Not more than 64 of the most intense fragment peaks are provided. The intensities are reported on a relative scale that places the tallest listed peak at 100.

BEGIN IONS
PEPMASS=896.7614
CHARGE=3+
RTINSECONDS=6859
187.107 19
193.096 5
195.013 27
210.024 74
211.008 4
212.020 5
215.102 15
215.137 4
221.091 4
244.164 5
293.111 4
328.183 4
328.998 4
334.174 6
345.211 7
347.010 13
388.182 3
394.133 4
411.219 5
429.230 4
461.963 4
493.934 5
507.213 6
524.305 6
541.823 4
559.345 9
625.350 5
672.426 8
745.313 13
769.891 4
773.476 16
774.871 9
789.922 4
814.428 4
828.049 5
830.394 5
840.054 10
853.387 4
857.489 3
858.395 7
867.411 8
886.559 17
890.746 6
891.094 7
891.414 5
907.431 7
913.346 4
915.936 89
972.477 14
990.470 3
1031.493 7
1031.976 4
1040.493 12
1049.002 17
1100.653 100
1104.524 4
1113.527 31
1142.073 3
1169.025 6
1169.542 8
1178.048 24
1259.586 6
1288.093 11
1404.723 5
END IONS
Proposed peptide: LGYEEH(ox)IPGQTRDWNEELQTTR (tentative)
Neutral mass: 2687.262 Da
Fragment ions: 915.936: y15^2, 1113.527: y18^2, 1178.048: y19^2, 1049.002: y17^2, 972.477: y16^2, 745.313: b6, 1040.493: y17-NH3^2, 1288.093: y21^2, 840.054: y20^3, 774.871: y12^2, 867.411: y14^2, 1169.542: y19-NH3^2, 858.395: b7, 907.431: y15-NH3^2, 1259.586: y20^2, 334.174: b3, 890.746: precursor-H2O^3, 830.394: y13-NH3^2, 1104.524: y18-H2O^2

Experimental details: Organisms in this study: Homo sapiens and Mus musculus. Proteins were subjected to digestion with trypsin. Note that the instrument was Q Exactive.